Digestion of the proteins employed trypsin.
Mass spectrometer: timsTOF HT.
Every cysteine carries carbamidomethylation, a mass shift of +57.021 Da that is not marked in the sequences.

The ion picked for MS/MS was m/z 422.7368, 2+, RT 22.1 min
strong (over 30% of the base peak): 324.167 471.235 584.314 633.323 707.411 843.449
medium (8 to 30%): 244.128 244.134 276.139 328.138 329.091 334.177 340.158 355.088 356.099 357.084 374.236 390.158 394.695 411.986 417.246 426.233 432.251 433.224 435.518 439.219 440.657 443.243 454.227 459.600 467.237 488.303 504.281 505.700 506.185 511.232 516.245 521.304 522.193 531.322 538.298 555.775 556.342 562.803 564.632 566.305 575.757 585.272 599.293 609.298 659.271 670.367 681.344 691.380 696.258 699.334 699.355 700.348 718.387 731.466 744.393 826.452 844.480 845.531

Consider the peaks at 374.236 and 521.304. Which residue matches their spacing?
The gap comes to 147.068. The residue that fits is phenylalanine (F), residue mass 147.068.

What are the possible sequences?
HSVFLNK
Confidence in the match: fairly high, 85%
Other candidates: another sequence or form, very low, 15%

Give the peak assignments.
707.411 y6, 471.235 b4, 584.314 b5, 324.167 b3, 521.304 y4, 566.305 b5-H2O, 681.344 b6-NH3, 374.236 y3, 504.281 y4-NH3, 334.177 SVF internal, 244.128 y2-NH3

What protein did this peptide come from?
Class I SAM-dependent methyltransferase (D1632_13550, A0A3M7L794), residues 54 to 60 (shared; other genes: 1).